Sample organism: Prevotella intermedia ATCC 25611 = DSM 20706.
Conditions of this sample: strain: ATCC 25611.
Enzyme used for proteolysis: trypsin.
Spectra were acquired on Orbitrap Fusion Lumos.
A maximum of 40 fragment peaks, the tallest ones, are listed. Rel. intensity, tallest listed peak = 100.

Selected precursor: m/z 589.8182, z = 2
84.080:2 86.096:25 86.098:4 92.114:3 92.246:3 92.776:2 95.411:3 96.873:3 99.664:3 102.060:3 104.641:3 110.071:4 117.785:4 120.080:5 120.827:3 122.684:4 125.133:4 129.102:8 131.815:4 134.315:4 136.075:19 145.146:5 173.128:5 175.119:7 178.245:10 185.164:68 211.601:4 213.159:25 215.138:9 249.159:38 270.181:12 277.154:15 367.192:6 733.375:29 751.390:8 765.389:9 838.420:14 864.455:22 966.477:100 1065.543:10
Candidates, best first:
1) LVGASW(+15.99)NFIR (70%)
Interpreted peaks: 966.477 = y8, 185.164 = a2, 86.096 = Imm-L/I, 213.159 = b2, 838.420 = y6, 270.181 = b3, 1065.543 = y9, 751.390 = y5, 175.119 = y1, 120.080 = Imm-F